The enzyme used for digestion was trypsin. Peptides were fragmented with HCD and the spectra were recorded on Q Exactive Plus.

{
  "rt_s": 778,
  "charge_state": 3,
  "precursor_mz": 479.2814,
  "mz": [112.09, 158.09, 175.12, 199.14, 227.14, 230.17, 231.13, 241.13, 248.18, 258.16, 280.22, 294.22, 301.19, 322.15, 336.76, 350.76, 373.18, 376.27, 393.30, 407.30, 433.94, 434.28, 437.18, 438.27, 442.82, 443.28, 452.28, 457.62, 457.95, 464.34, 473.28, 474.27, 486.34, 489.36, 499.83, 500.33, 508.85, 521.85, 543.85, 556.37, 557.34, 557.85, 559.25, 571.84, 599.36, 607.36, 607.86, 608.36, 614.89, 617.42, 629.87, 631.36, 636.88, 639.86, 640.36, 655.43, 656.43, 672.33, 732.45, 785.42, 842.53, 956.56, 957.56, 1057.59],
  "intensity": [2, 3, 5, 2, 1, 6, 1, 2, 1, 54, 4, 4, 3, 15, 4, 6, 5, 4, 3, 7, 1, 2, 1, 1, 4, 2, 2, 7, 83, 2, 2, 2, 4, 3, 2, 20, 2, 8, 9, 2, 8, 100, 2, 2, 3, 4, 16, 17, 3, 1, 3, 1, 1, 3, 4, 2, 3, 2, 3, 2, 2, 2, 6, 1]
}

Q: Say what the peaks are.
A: 557.85 is b(6)++, 457.95 is precursor-CH4SO+++, 258.16 is y(2)-CH4SO, 500.33 is b(5)++, 322.15 is y(2), 407.30 is b(3)++, 230.17 is cleaved tag, 350.76 is b(2)++, 373.18 is y(3)-CH4SO, 175.12 is y(1), 294.22 is b(1)++, 442.82 is b(4)++, 158.09 is y(1)-NH3, 559.25 is y(5)-CH4SO, 672.33 is y(6)-CH4SO, 473.28 is precursor-H2O+++, 785.42 is y(7)-CH4SO, 112.09 is imm. R-NH3, 437.18 is y(3), 631.36 is b(7)++

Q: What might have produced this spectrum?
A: [TMT6plex]-K[TMT6plex]LLADDM[Oxidation]R
Confidence: near certain, 99%